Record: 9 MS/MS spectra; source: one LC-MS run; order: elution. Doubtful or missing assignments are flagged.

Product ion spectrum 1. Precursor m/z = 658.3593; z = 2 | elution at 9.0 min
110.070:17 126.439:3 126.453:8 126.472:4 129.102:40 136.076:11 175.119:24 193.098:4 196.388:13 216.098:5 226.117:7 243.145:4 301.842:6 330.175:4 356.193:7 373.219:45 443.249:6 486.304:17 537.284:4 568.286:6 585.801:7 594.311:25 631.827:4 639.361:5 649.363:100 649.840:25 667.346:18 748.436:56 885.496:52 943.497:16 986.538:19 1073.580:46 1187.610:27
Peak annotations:
  175.119 y1
  373.219 y3
  486.304 y4
  649.363 y5
  748.436 y6
  885.496 y7
  443.249 y7++
  986.538 y8
  1073.580 y9
  537.284 y9++
  1187.610 y10
  594.311 y10++
  243.145 b2
  330.175 b3
  568.286 b5
  667.346 b6
  943.497 b8
  356.193 y3-NH3
  585.801 y10-NH3++
  226.117 b2-NH3
  649.840 precursor-NH3++
  110.070 imm H
  136.076 imm Y
Proposed sequence: KNSTHVYIPTR
Assignment confidence: confident
Theoretical neutral mass: 1314.7044 Da; Mass error: -0.3 ppm; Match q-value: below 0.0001; Order not shown by the fragments: P9-T10

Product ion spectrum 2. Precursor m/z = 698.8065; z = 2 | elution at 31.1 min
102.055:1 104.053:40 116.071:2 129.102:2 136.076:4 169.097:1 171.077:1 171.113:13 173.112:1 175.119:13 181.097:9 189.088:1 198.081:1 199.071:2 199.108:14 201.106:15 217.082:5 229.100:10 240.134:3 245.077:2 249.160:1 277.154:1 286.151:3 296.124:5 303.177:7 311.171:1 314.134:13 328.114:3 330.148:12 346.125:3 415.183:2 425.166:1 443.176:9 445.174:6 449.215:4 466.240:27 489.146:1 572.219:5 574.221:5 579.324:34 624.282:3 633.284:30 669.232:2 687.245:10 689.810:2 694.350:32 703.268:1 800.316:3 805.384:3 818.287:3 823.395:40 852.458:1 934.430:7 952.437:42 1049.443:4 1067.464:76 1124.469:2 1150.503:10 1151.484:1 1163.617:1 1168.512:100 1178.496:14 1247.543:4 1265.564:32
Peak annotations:
  175.119 y1
  303.177 y2
  466.240 y3
  579.324 y4
  694.350 y5
  823.395 y6
  952.437 y7
  1067.464 y8
  1168.512 y9
  1265.564 y10
  633.284 y10++
  229.100 b2
  330.148 b3
  445.174 b4
  574.221 b5
  818.287 b7
  286.151 y2-NH3
  449.215 y3-NH3
  805.384 y6-H2O
  934.430 y7-H2O
  1150.503 y9-H2O
  1151.484 y9-NH3
  1247.543 y10-H2O
  624.282 y10-H2O++
  201.106 a2
  171.113 internal-PT-CO
  181.097 internal-PT-H2O
  189.088 internal-TD-CO
  199.071 internal-TD-H2O
  199.108 internal-PT
  217.082 internal-TD
  245.077 internal-DE
  249.160 internal-IY-CO
  277.154 internal-IY
  296.124 internal-PTD-H2O
  314.134 internal-PTD
  328.114 internal-TDE-H2O
  346.125 internal-TDE
  443.176 internal-PTDE
  489.146 internal-DEED
  572.219 internal-PTDEE
  687.245 internal-PTDEED
  102.055 imm E
  104.053 imm M
  136.076 imm Y
Proposed sequence: MPTDEEDIYQR
Assignment confidence: confident
Theoretical neutral mass: 1395.5976 Da; Mass error: +0.6 ppm; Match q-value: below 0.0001; Order not shown by the fragments: none

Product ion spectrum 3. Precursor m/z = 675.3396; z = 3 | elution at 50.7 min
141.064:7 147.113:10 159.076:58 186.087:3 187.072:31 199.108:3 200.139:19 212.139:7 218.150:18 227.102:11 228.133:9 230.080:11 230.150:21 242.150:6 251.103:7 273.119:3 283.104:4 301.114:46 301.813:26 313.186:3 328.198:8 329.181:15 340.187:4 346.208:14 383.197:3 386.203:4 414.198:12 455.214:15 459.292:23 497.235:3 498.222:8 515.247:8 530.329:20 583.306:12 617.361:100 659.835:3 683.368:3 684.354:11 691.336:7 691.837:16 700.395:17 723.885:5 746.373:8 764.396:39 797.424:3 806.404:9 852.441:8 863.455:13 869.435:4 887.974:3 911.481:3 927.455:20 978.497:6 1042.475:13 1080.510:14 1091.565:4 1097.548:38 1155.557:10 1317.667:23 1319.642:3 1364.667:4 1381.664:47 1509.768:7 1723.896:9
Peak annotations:
  147.113 y1
  218.150 y2
  346.208 y3
  459.292 y4
  230.150 y4++
  530.329 y5
  617.361 y6
  764.396 y7
  927.455 y8
  1381.664 y12
  691.336 y12++
  1509.768 y13
  1723.896 y15
  187.072 b2
  301.114 b3
  414.198 b4
  515.247 b5
  869.435 b8
  1097.548 b10
  200.139 y2-H2O
  328.198 y3-H2O
  329.181 y3-NH3
  700.395 y7-CH4SO
  863.455 y8-CH4SO
  1091.565 y10-CH4SO
  1317.667 y12-CH4SO
  283.104 b3-H2O
  497.235 b5-H2O
  498.222 b5-NH3
  1080.510 b10-NH3
  159.076 a2
  273.119 a3
  386.203 a4
  186.087 internal-AN
  199.108 internal-PE-CO
  227.102 internal-PE
  228.133 internal-NL
  242.150 internal-LQ
  313.186 internal-ALQ
  340.187 internal-PEL
  455.214 internal-PELD
Proposed sequence: DANLTKPELDYM[Oxidation]SALQAK
Assignment confidence: confident
Theoretical neutral mass: 2022.9932 Da; Mass error: +1.9 ppm; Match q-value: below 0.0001; Order not shown by the fragments: D1-A2, P7-E8, L9-D10

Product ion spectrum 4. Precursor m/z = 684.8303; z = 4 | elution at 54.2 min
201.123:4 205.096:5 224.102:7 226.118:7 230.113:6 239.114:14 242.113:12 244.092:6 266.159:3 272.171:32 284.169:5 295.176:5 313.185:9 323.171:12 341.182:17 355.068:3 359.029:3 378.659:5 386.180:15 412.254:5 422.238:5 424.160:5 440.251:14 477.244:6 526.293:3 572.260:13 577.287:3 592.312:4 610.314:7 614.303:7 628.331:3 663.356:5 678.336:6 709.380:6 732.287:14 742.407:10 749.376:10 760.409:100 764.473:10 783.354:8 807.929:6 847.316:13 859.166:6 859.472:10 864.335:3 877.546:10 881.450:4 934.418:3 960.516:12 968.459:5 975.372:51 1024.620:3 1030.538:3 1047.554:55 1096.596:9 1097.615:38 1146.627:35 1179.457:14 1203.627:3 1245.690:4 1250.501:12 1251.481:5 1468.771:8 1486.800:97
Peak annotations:
  284.169 y2
  526.293 y4
  663.356 y5
  760.409 y6
  859.472 y7
  960.516 y8
  1047.554 y9
  1146.627 y10
  1245.690 y11
  1486.800 y14
  807.929 y16++
  881.450 y17++
  239.114 b2
  386.180 b3
  572.260 b4
  732.287 b5
  847.316 b6
  424.160 b6++
  975.372 b7
  1179.457 b9
  1250.501 b10
  266.159 y2-H2O
  323.171 y5-H2O++
  742.407 y6-H2O
  1030.538 y9-NH3
  1468.771 y14-H2O
  201.123 internal-TV
  205.096 internal-FG
  224.102 internal-PGS-H2O
  226.118 internal-GAP
  242.113 internal-PGS
  244.092 internal-DQ
  341.182 internal-PGSV
  440.251 internal-PGSVV
  477.244 internal-PHEL
  614.303 internal-PHELH
Proposed sequence: THFWC[Carbamidomethyl]DQFGAPGSVVSTVPHELHK
Assignment confidence: confident
Theoretical neutral mass: 2735.2915 Da; Mass error: +0.2 ppm; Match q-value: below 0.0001; Order not shown by the fragments: T1-H2, P11-S13, E21-L22, H23-K24

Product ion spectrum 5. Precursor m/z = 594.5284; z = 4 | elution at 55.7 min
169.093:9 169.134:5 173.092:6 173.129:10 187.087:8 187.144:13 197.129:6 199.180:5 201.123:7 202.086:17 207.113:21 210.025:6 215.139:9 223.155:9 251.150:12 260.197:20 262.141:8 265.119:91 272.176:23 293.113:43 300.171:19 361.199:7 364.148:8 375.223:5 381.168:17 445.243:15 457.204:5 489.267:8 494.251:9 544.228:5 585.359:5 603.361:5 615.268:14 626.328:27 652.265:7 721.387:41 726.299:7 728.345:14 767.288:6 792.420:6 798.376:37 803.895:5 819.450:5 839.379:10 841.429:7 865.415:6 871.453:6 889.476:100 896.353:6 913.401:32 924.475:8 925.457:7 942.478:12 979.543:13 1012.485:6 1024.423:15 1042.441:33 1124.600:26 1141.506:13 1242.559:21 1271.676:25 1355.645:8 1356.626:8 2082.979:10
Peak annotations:
  262.141 y2
  375.223 y3
  489.267 y4
  626.328 y5
  798.376 y7
  913.401 y8
  457.204 y8++
  1042.441 y9
  1141.506 y10
  1242.559 y11
  1355.645 y12
  2082.979 y18
  293.113 b2
  364.148 b3
  1024.423 y9-H2O
  265.119 a2
  381.168 internal-GWH
  494.251 internal-GWHI
  544.228 internal-YGWH
Proposed sequence: YEAYGWHILTVEDGDHNLDK
Assignment confidence: confident
Theoretical neutral mass: 2374.0866 Da; Mass error: -0.9 ppm; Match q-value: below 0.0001; Order not shown by the fragments: Y1-E2, Y4-I8, G14-D15, D19-K20

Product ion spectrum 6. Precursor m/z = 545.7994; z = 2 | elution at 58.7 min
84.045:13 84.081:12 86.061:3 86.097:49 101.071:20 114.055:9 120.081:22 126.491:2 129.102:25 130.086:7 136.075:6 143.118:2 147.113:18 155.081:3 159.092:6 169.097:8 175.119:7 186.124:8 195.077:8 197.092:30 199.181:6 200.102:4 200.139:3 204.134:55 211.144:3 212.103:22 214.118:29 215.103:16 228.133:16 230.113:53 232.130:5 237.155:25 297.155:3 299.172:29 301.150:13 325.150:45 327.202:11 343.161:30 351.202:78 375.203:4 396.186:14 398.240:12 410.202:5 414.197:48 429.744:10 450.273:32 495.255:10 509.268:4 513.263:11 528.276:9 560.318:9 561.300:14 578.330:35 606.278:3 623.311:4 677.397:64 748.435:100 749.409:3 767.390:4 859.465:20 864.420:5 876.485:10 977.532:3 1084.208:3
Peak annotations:
  147.113 y1
  204.134 y2
  351.202 y3
  450.273 y4
  578.330 y5
  677.397 y6
  748.435 y7
  876.485 y8
  977.532 y9
  114.055 b1
  215.103 b2
  343.161 b3
  414.197 b4
  513.263 b5
  129.102 y1-H2O
  130.086 y1-NH3
  186.124 y2-H2O
  561.300 y5-NH3
  859.465 y8-NH3
  197.092 b2-H2O
  325.150 b3-H2O
  396.186 b4-H2O
  495.255 b5-H2O
  623.311 b6-H2O
  86.061 a1
  200.102 internal-QA
  200.139 internal-VQ-CO
  212.103 internal-TQ-H2O
  228.133 internal-VQ
  230.113 internal-TQ
  299.172 internal-QAV
  301.150 internal-TQA
  327.202 internal-VQV
  375.203 internal-QVF
  398.240 internal-AVQV
  84.045 imm Q-NH3
  84.081 imm K-NH3
  101.071 imm Q
  120.081 imm F
Proposed sequence: [Acetyl]-ATQAVQVFGK
Assignment confidence: confident
Theoretical neutral mass: 1089.5819 Da; Mass error: +2.2 ppm; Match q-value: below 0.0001; Order not shown by the fragments: none

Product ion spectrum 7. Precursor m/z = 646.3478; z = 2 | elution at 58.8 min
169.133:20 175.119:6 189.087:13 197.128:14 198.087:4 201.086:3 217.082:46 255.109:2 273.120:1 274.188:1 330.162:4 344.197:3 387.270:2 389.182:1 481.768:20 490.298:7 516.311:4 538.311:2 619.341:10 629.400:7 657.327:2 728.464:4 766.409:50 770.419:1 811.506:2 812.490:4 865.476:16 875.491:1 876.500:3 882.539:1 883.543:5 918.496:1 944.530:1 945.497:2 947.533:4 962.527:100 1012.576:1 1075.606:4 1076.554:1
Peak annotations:
  175.119 y1
  490.298 y4
  619.341 y5
  766.409 y6
  865.476 y7
  962.527 y8
  481.768 y8++
  1075.606 y9
  538.311 y9++
  217.082 b2
  330.162 b3
  945.497 y8-NH3
  189.087 a2
  169.133 internal-PV-CO
  197.128 internal-PV
  344.197 internal-PVF
Proposed sequence: SEIPVFETTIR
Assignment confidence: confident
Theoretical neutral mass: 1290.6820 Da; Mass error: -0.7 ppm; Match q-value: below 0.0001; Order not shown by the fragments: S1-E2, T8-I10
Looks chimeric with: GSAEAM[Oxidation]VLELVR/2 at m/z 645.84, with y2 274.188, y3 387.270, y4 516.311, y5 629.400, y6 728.464

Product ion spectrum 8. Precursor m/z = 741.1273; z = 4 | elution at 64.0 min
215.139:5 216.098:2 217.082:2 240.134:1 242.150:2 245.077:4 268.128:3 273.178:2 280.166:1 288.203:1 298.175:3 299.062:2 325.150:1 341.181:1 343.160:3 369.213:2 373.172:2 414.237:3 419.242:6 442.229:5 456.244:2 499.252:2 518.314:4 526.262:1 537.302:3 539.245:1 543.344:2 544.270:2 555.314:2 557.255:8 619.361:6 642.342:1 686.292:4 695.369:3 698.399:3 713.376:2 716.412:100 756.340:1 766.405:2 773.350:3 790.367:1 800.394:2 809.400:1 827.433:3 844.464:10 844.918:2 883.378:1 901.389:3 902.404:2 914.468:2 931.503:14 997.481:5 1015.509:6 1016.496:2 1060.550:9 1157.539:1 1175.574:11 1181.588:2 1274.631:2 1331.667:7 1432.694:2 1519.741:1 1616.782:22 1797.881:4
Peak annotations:
  288.203 y2
  419.242 y3
  518.314 y4
  619.361 y5
  716.412 y6
  844.464 y7
  931.503 y8
  1060.550 y9
  1175.574 y10
  1274.631 y11
  1331.667 y12
  1432.694 y13
  1519.741 y14
  1616.782 y15
  215.139 b2
  698.399 y6-H2O
  827.433 y7-NH3
  914.468 y8-NH3
  800.394 y15-NH3++
  1797.881 y17-H2O
  298.175 b3-H2O
  369.213 b4-H2O
  456.244 b5-H2O
  555.314 b6-H2O
  642.342 b7-H2O
  713.376 b8-H2O
  1015.509 b12-H2O
  216.098 internal-SQ
  217.082 internal-ES
  242.150 internal-IQ
  245.077 internal-DE
  343.160 internal-PSTG
  373.172 internal-TGVD
  442.229 internal-PSTGV
  557.255 internal-PSTGVD
Proposed sequence: ITTASVSAASGSIQAPSTGVDESQPTVMLR
Assignment confidence: confident
Theoretical neutral mass: 2960.4761 Da; Mass error: +1.4 ppm; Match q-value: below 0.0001; Order not shown by the fragments: I1-T2, T3-A15, L29-R30

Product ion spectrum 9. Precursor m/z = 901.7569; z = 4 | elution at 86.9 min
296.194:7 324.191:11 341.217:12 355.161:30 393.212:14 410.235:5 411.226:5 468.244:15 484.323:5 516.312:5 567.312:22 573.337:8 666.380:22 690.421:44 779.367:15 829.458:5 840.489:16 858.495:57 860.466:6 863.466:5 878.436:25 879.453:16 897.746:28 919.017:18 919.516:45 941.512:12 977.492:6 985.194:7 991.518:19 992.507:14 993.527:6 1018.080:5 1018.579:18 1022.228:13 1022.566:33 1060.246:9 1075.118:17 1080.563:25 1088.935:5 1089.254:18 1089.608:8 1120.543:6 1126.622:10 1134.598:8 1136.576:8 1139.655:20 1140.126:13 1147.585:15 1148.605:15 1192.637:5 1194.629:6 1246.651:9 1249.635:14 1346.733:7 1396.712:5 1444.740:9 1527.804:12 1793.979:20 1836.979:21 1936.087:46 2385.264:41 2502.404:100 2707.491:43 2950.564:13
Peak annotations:
  516.312 y4
  1080.563 y9
  1444.740 y12
  1192.637 y20++
  2707.491 y23
  2950.564 y25
  341.217 b3
  324.191 b3-NH3
  410.235 b4-H2O
  411.226 b4-NH3
Proposed sequence: QVLSILENPLLLEKEDVLINHLGYKTDVIER
Assignment confidence: tentative

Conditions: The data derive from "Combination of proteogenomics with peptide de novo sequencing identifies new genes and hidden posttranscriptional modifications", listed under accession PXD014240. The biological source of the sample is Sordaria macrospora. Experimental condition: strain: R19027 (wild type); genotype: wild type; genome: PRJNA391581; material: mycelium; time: 7 days; medium: BMM liquid medium; method: trypsin digestion, pH 8. Digestion enzyme: trypsin.